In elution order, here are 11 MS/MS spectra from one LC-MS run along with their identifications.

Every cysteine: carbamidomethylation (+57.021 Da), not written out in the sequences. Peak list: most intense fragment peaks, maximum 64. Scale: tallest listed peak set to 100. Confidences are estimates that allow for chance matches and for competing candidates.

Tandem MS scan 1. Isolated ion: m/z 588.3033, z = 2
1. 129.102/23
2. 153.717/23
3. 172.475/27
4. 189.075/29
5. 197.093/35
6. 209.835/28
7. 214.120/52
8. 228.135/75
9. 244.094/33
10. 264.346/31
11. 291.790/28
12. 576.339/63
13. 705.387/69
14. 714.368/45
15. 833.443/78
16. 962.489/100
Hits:
1. VNEQESQTLK - 90%
Assignments: 129.102 is y1-H2O | 197.093 is b2-NH3 | 214.120 is b2 | 244.094 is NE internal | 576.339 is y5 | 705.387 is y6 | 833.443 is y7 | 962.489 is y8

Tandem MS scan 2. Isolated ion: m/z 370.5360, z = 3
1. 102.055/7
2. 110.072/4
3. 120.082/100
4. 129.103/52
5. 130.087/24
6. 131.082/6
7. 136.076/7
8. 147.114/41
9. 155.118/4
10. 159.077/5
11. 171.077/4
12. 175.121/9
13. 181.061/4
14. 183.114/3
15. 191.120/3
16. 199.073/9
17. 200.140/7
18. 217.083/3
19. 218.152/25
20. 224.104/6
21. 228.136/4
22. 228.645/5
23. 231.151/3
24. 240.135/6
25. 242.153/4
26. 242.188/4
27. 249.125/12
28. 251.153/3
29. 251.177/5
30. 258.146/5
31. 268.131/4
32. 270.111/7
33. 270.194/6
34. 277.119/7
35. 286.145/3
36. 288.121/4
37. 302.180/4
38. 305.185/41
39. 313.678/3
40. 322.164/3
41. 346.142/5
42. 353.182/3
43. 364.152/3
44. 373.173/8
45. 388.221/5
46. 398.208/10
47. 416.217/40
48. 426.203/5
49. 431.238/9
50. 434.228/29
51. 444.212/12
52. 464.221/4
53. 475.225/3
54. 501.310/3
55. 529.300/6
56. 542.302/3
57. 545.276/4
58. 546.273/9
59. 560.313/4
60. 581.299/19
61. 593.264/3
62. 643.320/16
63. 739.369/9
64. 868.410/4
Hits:
1. IKESAFESAK - 99%
Assignments: 102.055 is immonium E | 120.082 is immonium F | 129.103 is y1-H2O | 130.087 is y1-NH3 | 131.082 is SA-CO internal | 147.114 is y1 | 159.077 is SA internal | 199.073 is ES-H2O internal | 200.140 is y2-H2O | 217.083 is ES internal | 218.152 is y2 | 240.135 is KE-H2O internal | 242.188 is b2 | 249.125 is FE-CO internal | 258.146 is KE internal | 270.111 is ESA-H2O internal | 277.119 is FE internal | 288.121 is ESA internal | 305.185 is y3 | 346.142 is FES-H2O internal | 364.152 is FES internal | 416.217 is y4-H2O | 434.228 is y4 | 501.310 is a5 | 529.300 is b5 | 581.299 is y5 | 739.369 is y7 | 868.410 is y8

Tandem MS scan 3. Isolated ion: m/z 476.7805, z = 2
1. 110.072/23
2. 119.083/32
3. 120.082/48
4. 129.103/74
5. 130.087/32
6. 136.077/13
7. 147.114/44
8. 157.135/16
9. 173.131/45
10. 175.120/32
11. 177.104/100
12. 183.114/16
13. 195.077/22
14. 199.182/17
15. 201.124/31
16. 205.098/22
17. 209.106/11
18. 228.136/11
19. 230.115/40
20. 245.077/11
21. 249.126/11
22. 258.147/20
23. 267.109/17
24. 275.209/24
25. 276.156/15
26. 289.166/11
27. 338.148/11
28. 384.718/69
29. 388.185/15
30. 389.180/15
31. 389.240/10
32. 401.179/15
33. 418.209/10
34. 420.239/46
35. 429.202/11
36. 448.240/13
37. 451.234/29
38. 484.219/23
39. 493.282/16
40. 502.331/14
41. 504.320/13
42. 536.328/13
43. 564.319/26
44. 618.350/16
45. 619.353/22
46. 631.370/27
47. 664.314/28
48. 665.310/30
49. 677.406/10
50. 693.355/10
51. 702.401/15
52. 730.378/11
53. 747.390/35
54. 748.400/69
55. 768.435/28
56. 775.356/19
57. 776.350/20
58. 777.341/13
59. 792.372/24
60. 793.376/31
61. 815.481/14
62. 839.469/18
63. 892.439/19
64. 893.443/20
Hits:
1. IAHELIEK - 99%
Assignments: 110.072 is immonium H | 129.103 is y1-H2O | 130.087 is y1-NH3 | 147.114 is y1 | 157.135 is a2 | 258.147 is y2-H2O | 276.156 is y2 | 338.148 is AHE internal | 384.718 is y6++ | 389.240 is y3 | 420.239 is y7++ | 451.234 is b4 | 493.282 is HELI internal | 502.331 is y4 | 536.328 is a5 | 564.319 is b5 | 631.370 is y5 | 677.406 is b6 | 768.435 is y6 | 839.469 is y7

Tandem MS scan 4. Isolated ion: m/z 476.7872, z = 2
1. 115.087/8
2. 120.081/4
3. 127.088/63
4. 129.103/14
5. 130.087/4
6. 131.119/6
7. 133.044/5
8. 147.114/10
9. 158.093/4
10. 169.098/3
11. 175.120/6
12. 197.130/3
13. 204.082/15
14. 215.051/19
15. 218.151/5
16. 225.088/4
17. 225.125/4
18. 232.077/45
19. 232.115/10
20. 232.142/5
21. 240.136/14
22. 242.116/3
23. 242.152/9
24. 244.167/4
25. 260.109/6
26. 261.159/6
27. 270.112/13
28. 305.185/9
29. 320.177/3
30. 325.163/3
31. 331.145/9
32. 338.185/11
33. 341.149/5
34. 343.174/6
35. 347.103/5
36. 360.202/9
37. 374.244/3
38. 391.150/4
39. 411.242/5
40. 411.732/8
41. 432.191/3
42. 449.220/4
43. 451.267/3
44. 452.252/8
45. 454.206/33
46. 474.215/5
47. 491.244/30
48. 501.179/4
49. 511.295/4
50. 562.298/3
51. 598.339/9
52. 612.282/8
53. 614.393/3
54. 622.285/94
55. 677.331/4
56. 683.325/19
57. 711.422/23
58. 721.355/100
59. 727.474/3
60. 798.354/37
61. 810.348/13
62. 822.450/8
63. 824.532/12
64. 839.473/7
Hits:
1. IQLSHLNK - 85%
2. IQISHLNK - 5%
These differ only by I and L, which have the same mass.
Assignments, taking the likeliest candidate: 129.103 is y1-H2O | 130.087 is y1-NH3 | 147.114 is y1 | 225.125 is b2-NH3 | 242.152 is b2 | 261.159 is y2 | 374.244 is y3 | 411.242 is y7-H2O++ | 411.732 is y7-NH3++ | 562.298 is b5-NH3 | 598.339 is y5 | 711.422 is y6 | 822.450 is y7-NH3 | 839.473 is y7

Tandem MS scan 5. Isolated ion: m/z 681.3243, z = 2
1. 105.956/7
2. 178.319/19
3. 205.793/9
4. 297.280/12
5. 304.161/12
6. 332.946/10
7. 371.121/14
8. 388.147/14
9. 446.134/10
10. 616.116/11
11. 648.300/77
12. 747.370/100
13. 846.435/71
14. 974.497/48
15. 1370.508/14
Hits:
1. DGSQQVVSQEER - 90%
Assignments: 304.161 is y2 | 371.121 is b4-NH3 | 388.147 is b4 | 648.300 is y5 | 747.370 is y6 | 846.435 is y7 | 974.497 is y8

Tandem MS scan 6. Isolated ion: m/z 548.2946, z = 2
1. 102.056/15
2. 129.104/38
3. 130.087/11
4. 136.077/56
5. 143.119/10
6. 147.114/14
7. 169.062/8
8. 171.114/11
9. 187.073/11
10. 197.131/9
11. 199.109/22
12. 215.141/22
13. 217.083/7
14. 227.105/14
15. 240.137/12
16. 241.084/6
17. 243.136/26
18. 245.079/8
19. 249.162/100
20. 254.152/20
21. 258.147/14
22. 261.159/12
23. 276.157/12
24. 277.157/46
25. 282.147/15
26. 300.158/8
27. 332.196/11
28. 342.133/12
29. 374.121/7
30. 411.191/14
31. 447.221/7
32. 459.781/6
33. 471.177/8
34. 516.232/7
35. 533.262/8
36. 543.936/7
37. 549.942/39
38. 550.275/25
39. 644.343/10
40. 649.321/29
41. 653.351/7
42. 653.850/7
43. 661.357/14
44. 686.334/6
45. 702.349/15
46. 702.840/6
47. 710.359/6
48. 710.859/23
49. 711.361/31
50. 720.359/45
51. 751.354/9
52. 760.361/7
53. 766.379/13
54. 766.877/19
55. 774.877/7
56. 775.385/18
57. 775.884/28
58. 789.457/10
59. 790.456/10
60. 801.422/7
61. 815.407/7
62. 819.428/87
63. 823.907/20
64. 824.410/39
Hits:
1. YIVATTDANK - 99%
Assignments: 129.104 is y1-H2O | 130.087 is y1-NH3 | 136.077 is immonium Y | 147.114 is y1 | 249.162 is a2 | 261.159 is y2 | 277.157 is b2 | 332.196 is y3 | 447.221 is y4 | 649.321 is y6 | 702.349 is y7-H2O | 720.359 is y7 | 801.422 is y8-H2O | 819.428 is y8

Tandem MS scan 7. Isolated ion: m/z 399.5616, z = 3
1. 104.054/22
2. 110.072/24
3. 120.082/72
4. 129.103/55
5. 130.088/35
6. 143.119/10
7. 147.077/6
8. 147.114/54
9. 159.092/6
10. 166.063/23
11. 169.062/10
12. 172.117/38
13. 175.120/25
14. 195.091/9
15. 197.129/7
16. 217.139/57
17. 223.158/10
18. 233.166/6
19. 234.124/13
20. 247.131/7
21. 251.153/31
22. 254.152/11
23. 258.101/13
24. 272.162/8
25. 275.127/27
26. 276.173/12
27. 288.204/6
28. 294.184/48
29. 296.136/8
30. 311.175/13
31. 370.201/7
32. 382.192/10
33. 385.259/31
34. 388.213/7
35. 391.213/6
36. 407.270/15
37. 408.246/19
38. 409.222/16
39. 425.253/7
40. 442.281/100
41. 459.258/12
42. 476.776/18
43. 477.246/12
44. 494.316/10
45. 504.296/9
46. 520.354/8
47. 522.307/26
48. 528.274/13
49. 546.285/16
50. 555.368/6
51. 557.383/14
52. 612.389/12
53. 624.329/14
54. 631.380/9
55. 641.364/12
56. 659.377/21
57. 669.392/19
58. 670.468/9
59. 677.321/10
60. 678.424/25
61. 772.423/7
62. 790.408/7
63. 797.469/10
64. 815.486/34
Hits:
1. MIHHGTLLFK - 99%
Assignments: 104.054 is immonium M | 110.072 is immonium H | 120.082 is immonium F | 129.103 is y1-H2O | 130.088 is y1-NH3 | 147.114 is y1 | 217.139 is a2 | 254.152 is GTL-H2O internal | 272.162 is GTL internal | 276.173 is y2-H2O | 294.184 is y2 | 296.136 is HGT internal | 382.192 is b3 | 388.213 is IHH internal | 407.270 is y3 | 408.246 is y7++ | 409.222 is HGTL internal | 476.776 is y8++ | 520.354 is y4 | 677.321 is b6 | 678.424 is y6 | 790.408 is b7 | 797.469 is y7-H2O | 815.486 is y7

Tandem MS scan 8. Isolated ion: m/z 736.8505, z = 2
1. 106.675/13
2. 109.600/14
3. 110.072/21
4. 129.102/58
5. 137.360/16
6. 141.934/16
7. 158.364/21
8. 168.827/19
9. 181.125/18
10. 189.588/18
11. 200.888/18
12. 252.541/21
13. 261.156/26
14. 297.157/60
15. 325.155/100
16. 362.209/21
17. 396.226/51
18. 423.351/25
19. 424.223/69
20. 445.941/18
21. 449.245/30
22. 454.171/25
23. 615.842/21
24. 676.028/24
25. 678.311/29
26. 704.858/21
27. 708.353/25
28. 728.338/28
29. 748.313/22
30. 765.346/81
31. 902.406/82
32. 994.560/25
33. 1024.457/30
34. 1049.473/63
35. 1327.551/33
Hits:
1. [-17.0265]-QNVVFHSNDSTNK - 99%
Assignments: 110.072 is immonium H | 129.102 is y1-H2O | 261.156 is y2 | 297.157 is a3 | 325.155 is b3 | 362.209 is y3 | 396.226 is a4 | 424.223 is b4 | 449.245 is y4 | 454.171 is HSND internal | 678.311 is y6 | 708.353 is b6 | 728.338 is parent-NH3++ | 748.313 is y7-NH3 | 765.346 is y7 | 902.406 is y8 | 1024.457 is b9 | 1049.473 is y9

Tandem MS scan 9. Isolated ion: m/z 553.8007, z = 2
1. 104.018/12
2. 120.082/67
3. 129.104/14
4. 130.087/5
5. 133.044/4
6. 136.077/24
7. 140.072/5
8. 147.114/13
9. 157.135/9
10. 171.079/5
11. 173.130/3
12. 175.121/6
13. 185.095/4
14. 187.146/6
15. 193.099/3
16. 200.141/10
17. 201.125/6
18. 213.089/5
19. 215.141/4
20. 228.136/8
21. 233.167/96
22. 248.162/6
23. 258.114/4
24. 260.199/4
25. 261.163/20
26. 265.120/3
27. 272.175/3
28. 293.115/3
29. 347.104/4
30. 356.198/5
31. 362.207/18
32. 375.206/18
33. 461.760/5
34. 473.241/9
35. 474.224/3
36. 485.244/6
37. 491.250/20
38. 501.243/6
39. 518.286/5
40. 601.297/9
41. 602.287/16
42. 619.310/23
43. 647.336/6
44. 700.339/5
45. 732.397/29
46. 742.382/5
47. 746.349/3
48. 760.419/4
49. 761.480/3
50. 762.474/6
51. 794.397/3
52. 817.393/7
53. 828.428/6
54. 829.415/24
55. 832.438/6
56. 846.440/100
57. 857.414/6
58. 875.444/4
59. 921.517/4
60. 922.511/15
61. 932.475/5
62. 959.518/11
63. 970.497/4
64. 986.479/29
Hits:
1. FINLQENTK - 99%
Assignments: 120.082 is immonium F | 129.104 is y1-H2O | 130.087 is y1-NH3 | 147.114 is y1 | 200.141 is IN-CO internal | 228.136 is IN internal | 233.167 is a2 | 248.162 is y2 | 261.163 is b2 | 356.198 is NLQ internal | 362.207 is y3 | 375.206 is b3 | 473.241 is y4-H2O | 474.224 is y4-NH3 | 491.250 is y4 | 601.297 is y5-H2O | 602.287 is y5-NH3 | 619.310 is y5 | 732.397 is y6 | 828.428 is y7-H2O | 829.415 is y7-NH3 | 846.440 is y7 | 959.518 is y8

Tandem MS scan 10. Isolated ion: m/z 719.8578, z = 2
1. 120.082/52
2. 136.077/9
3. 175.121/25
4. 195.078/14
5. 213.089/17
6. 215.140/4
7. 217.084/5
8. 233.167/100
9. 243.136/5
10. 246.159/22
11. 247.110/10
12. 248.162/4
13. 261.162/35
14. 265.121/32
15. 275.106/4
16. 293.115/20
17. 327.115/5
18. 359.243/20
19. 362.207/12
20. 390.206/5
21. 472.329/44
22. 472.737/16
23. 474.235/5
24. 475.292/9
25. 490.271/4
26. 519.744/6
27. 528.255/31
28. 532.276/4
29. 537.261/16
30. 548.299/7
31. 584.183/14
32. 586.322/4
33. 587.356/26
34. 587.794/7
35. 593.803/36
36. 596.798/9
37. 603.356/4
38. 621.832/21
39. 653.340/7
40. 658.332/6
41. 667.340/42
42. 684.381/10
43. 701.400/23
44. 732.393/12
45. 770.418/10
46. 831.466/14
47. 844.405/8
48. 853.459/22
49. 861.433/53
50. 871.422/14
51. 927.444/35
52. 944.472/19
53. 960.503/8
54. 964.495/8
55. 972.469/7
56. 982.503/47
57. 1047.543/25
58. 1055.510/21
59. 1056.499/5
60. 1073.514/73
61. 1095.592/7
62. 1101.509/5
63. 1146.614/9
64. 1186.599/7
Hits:
1. EYVSEVEQINTK - 90%
Assignments: 136.077 is immonium Y | 248.162 is y2 | 265.121 is a2 | 275.106 is b2-H2O | 293.115 is b2 | 362.207 is y3 | 475.292 is y4 | 586.322 is y5-NH3 | 603.356 is y5 | 732.393 is y6 | 831.466 is y7 | 960.503 is y8 | 1047.543 is y9 | 1146.614 is y10

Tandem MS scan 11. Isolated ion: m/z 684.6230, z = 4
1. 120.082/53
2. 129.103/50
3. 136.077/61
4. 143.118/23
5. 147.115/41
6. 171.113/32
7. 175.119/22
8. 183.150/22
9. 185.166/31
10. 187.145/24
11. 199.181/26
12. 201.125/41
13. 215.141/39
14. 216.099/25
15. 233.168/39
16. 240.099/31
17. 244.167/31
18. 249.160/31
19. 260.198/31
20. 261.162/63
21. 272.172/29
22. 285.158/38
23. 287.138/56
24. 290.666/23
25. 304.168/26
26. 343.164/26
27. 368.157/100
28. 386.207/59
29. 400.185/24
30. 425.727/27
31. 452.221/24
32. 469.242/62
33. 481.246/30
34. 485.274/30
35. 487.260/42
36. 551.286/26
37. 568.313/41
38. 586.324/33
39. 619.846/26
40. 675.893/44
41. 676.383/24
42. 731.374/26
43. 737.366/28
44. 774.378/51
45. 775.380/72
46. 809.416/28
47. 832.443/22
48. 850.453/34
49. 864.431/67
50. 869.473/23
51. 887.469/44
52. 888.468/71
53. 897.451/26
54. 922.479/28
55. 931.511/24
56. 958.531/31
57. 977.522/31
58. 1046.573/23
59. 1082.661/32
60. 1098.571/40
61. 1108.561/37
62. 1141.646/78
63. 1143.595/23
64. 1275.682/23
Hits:
1. HKNEVEIVAVNDLTQSSTLM[+15.9949]HLLK - 90%
Assignments: 129.103 is y1-H2O | 147.115 is y1 | 187.145 is y3++ | 260.198 is y2 | 425.727 is b7++ | 731.374 is b13++ | 737.366 is b6 | 832.443 is b7-H2O | 850.453 is b7 | 931.511 is b8-H2O | 958.531 is y8

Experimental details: Cleaved with trypsin. The spectra come from Orbitrap Fusion Lumos, and fragmentation was by HCD.